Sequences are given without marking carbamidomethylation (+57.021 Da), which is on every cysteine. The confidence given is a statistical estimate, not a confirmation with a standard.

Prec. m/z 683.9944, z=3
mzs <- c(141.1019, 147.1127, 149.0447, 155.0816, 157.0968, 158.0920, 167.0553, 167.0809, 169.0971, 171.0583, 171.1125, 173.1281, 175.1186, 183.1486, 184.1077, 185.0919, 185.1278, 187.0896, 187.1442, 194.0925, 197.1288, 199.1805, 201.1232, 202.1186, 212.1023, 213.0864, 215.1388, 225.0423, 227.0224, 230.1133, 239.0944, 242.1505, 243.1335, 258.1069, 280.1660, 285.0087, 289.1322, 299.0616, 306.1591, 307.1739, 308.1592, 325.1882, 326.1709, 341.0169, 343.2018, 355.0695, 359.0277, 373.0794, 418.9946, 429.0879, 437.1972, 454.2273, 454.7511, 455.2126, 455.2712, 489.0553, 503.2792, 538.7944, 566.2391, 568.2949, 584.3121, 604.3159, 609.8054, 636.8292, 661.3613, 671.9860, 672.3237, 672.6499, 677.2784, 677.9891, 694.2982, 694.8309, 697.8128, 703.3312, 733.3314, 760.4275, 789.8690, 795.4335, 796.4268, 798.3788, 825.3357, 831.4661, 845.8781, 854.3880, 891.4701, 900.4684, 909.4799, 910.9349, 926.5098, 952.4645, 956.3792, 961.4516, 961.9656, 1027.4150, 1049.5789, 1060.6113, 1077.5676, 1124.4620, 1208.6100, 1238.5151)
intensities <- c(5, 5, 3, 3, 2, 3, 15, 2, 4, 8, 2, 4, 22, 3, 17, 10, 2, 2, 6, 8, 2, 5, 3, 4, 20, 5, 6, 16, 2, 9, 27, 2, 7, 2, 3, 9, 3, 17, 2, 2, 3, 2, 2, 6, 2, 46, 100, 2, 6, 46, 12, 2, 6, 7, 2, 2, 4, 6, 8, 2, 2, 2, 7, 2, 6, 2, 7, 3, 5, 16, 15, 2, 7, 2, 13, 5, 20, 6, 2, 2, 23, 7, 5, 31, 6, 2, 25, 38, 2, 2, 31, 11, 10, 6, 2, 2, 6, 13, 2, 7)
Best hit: QTLEIARNPAMMQEMMR, probability 50%; alternatively QTLELARNPAMMQEMMR, probability 50%
What each peak is for the leading candidate: 175.1186 is y1+ | 306.1591 is y2+ | 437.1972 is y3+ | 566.2391 is y4+ | 694.2982 is y5+ | 825.3357 is y6+ | 956.3792 is y7+ | 1027.4150 is y8+ | 1124.4620 is y9+ | 1238.5151 is y10+ | 697.8128 is y11++ | 733.3314 is y12++ | 789.8690 is y13++ | 854.3880 is y14++ | 910.9349 is y15++ | 961.4516 is y16++ | 230.1133 is b2+ | 343.2018 is b3+ | 926.5098 is b8+ | 158.0920 is y1-NH3+ | 289.1322 is y2-NH3+ | 677.2784 is y5-NH3+ | 845.8781 is y14-NH3++ | 952.4645 is y16-H2O++ | 212.1023 is b2-H2O+ | 213.0864 is b2-NH3+ | 325.1882 is b3-H2O+ | 326.1709 is b3-NH3+ | 454.2273 is b4-H2O+ | 455.2126 is b4-NH3+ | 568.2949 is b5-NH3+ | 795.4335 is b7-NH3+ | 909.4799 is b8-NH3+ | 454.7511 is b8-H2O++ | 503.2792 is b9-H2O++ | 1077.5676 is b10-NH3+ | 538.7944 is b10-H2O++ | 1208.6100 is b11-NH3+ | 604.3159 is b11-H2O++ | 798.3788 is b14-H2O++ | 202.1186 is a2+ | 677.9891 is prec-H2O+++ | 141.1019 is internal-PA-CO | 169.0971 is internal-PA | 185.1278 is internal-IA | 187.1442 is internal-TL-CO | 197.1288 is internal-TL-H2O | 215.1388 is internal-TL | 243.1335 is internal-LE | 258.1069 is internal-QE | 455.2712 is internal-IARN

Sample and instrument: The sample material stems from Homo sapiens. Experimental condition: clinical group: rheumatoid arthritis; material: CD14+ monocytes; method: LC-MS/MS Q Exactive. Cleaved with trypsin. Precursors were fragmented using HCD.